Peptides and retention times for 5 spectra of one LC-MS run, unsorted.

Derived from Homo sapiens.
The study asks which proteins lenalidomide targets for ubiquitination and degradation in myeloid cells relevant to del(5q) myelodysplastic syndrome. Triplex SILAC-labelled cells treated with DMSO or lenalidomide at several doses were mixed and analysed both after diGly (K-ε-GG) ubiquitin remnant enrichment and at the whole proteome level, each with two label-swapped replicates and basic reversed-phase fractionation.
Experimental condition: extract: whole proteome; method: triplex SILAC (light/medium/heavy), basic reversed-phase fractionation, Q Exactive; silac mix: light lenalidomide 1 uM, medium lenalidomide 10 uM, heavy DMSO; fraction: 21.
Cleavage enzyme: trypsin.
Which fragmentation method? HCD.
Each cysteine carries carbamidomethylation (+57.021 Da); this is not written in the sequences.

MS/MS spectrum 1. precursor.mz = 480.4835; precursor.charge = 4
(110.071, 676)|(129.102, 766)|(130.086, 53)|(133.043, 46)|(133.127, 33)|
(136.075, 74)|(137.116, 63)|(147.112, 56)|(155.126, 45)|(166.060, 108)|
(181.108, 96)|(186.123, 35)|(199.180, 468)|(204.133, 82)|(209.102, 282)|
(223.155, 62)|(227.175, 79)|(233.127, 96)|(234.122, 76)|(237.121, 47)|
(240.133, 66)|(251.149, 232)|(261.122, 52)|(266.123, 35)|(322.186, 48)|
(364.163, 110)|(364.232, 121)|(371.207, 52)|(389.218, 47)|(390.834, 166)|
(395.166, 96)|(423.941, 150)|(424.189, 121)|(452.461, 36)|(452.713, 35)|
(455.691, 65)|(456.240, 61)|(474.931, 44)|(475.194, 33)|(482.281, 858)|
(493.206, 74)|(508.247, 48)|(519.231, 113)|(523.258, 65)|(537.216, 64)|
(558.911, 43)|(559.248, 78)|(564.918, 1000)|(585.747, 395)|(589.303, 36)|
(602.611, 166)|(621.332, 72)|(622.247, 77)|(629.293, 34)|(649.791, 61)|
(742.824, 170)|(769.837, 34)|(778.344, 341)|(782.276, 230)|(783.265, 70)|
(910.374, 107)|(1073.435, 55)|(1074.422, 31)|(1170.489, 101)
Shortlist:
  IIHAGEKPYKCEECGK 99%
Fragment ions: {"110.07": "imm. H", "129.10": "y1-H2O", "130.09": "y1-NH3", "133.04": "imm. C(cam)", "136.08": "imm. Y", "147.11": "y1", "181.11": "internal HA-CO", "186.12": "y2-H2O", "199.18": "a2", "204.13": "y2", "209.10": "internal HA", "223.16": "internal IH-CO", "227.18": "b2", "233.13": "internal PY-CO", "251.15": "internal IH", "261.12": "internal PY", "266.12": "internal HAG", "322.19": "internal IHA", "364.16": "y3", "364.23": "b3", "389.22": "internal KPY", "390.83": "y9 3+", "395.17": "internal HAGE", "423.94": "y14 4+", "424.19": "y14 4+ iso1", "455.69": "y7 2+", "475.19": "y4-H2O", "493.21": "y4", "519.23": "y13 3+", "537.22": "y8 2+", "564.92": "y14 3+", "585.75": "y9 2+", "602.61": "y15 3+", "621.33": "b6", "622.25": "y5", "649.79": "y10 2+", "742.82": "y12 2+", "769.84": "y13-NH3 2+", "778.34": "y13 2+", "782.28": "y6", "910.37": "y7", "1073.44": "y8", "1170.49": "y9"}
Recorded at 17.1 min

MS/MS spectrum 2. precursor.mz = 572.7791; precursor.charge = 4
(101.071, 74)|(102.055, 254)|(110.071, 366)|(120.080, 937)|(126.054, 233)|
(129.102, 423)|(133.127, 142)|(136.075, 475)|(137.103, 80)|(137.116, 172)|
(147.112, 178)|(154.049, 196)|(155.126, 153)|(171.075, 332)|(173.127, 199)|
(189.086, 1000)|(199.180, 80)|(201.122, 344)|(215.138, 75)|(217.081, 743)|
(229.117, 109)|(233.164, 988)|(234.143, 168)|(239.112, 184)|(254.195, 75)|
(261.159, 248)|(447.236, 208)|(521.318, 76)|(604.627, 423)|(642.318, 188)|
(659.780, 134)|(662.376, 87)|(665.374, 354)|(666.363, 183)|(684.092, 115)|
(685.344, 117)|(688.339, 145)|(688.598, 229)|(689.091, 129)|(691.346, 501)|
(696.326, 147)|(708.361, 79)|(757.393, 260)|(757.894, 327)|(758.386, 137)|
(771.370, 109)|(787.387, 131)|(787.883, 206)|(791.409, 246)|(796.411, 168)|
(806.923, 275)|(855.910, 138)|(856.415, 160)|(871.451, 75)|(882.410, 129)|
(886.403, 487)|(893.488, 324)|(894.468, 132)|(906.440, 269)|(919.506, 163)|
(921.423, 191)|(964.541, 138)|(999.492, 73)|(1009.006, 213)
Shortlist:
  SEFITHDSHDSIKELDSLSK 99%
Fragment ions: {"102.06": "imm. E", "110.07": "imm. H", "120.08": "imm. F", "129.10": "y1-H2O", "147.11": "y1", "189.09": "a2", "217.08": "b2", "234.14": "y2", "604.63": "y16 3+", "642.32": "y17 3+", "662.38": "y6", "691.35": "y18 3+", "787.39": "y14 2+", "787.88": "y14 2+ iso1", "791.41": "y7", "855.91": "y15 2+", "856.42": "y15 2+ iso1", "906.44": "y16 2+", "919.51": "y8"}
Recorded at 49.8 min

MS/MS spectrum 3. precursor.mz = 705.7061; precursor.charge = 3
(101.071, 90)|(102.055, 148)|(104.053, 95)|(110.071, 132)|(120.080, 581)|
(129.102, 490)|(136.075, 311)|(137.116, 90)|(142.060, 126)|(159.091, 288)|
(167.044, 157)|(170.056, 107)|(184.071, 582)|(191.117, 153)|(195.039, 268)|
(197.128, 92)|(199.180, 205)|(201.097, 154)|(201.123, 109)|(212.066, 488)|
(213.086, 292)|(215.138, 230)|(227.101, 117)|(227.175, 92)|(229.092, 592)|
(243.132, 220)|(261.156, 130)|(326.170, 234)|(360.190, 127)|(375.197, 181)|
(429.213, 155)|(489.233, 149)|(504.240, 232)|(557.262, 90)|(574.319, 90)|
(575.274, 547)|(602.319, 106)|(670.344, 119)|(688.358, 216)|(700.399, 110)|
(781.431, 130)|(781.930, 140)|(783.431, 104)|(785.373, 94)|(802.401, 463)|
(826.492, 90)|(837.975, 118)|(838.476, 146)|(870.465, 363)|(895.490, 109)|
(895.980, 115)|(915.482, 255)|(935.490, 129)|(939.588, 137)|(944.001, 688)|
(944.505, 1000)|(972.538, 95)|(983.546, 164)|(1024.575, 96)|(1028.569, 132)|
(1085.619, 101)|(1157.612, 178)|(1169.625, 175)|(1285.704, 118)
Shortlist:
  NNPDLYLKELLNLAENNK 99%
Fragment ions: {"102.06": "imm. E", "129.10": "y1-H2O", "136.08": "imm. Y", "201.10": "a2", "212.07": "b2-NH3", "229.09": "b2", "261.16": "y2", "326.17": "internal PDL", "375.20": "y3", "489.23": "internal PDLY", "504.24": "y4", "557.26": "y5-H2O", "575.27": "y5", "602.32": "internal PDLYL", "670.34": "y6-H2O", "688.36": "y6", "781.43": "y13 2+", "781.93": "y13 2+ iso1", "785.37": "y7-NH3", "802.40": "y7", "837.98": "y14 2+", "838.48": "y14 2+ iso1", "895.49": "y15 2+", "915.48": "y8", "935.49": "y16-NH3 2+", "944.00": "y16 2+", "944.51": "y16 2+ iso1", "1028.57": "y9", "1157.61": "y10", "1285.70": "y11"}
Recorded at 92.5 min

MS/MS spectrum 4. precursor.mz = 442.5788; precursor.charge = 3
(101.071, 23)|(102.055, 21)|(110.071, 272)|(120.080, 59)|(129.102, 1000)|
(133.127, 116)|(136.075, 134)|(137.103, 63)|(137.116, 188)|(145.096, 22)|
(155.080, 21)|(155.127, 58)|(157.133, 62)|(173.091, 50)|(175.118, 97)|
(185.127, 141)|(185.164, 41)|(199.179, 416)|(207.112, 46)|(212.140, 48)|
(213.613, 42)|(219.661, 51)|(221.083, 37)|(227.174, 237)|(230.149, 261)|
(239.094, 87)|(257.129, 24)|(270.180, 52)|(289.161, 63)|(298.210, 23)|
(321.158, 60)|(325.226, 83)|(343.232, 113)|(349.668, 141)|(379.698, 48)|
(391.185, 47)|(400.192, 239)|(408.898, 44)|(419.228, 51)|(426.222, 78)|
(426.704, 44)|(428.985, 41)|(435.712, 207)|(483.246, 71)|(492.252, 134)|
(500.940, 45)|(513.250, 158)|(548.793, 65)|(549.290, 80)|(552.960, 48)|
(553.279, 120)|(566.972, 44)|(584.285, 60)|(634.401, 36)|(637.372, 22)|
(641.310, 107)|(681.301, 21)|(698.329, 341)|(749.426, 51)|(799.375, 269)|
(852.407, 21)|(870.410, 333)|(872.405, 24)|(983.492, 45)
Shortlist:
  TKILATGGASHNR 99%
Fragment ions: {"110.07": "imm. H", "145.10": "internal AT-CO", "155.08": "internal AT-H2O", "157.13": "internal LA-CO", "173.09": "internal AT", "175.12": "y1", "185.13": "internal LA", "199.18": "internal IL-CO", "212.14": "b2-H2O", "213.61": "y3 2+", "227.17": "internal IL", "230.15": "b2", "257.13": "y4 2+", "289.16": "y2", "298.21": "internal ILA", "321.16": "y6 2+", "325.23": "b3-H2O", "343.23": "b3", "349.67": "y7 2+", "391.19": "y8-H2O 2+", "400.19": "y8 2+", "408.90": "y12 3+", "426.22": "y3", "426.70": "y9-H2O 2+", "435.71": "y9 2+", "483.25": "y10-H2O 2+", "492.25": "y10 2+", "513.25": "y4", "548.79": "y11 2+", "549.29": "y11 2+ iso1", "584.29": "y5", "641.31": "y6", "681.30": "y7-NH3", "698.33": "y7", "799.38": "y8", "852.41": "y9-H2O", "870.41": "y9", "983.49": "y10"}
Recorded at 14.8 min

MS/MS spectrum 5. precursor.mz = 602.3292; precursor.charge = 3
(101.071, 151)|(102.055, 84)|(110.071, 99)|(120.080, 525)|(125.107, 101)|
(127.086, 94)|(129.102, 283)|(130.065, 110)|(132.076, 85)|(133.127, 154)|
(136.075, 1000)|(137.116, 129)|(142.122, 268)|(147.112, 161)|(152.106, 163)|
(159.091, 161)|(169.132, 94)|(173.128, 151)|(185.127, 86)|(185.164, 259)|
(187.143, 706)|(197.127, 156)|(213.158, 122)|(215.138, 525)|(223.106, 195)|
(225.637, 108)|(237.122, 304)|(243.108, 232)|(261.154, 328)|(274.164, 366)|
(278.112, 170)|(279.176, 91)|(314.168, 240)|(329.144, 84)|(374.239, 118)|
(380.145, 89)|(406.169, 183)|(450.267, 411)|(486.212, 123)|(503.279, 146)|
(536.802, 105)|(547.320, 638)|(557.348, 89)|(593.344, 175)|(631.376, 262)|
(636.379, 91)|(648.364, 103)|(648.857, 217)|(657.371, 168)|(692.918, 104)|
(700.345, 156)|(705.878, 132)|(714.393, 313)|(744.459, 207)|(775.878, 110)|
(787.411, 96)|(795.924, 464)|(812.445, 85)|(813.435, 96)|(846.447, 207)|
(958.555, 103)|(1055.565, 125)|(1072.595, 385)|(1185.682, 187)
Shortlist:
  LTYNQINDVIKEINK 99%
Fragment ions: {"101.07": "imm. Q", "102.06": "imm. E", "129.10": "y1-H2O", "136.08": "imm. Y", "147.11": "y1", "185.16": "internal VI-CO", "187.14": "a2", "197.13": "b2-H2O", "213.16": "internal VI", "215.14": "b2", "243.11": "internal NQ", "261.15": "y2", "278.11": "internal YN", "329.14": "internal NDV", "374.24": "y3", "406.17": "internal YNQ", "503.28": "y4", "536.80": "y9 2+", "593.34": "y10 2+", "631.38": "y5", "648.36": "y11-H2O 2+", "648.86": "y11-NH3 2+", "657.37": "y11 2+", "705.88": "y12-NH3 2+", "714.39": "y12 2+", "744.46": "y6", "787.41": "y13-NH3 2+", "795.92": "y13 2+", "846.45": "y14 2+", "958.56": "y8", "1055.57": "y9-NH3", "1072.60": "y9", "1185.68": "y10"}
Recorded at 72.0 min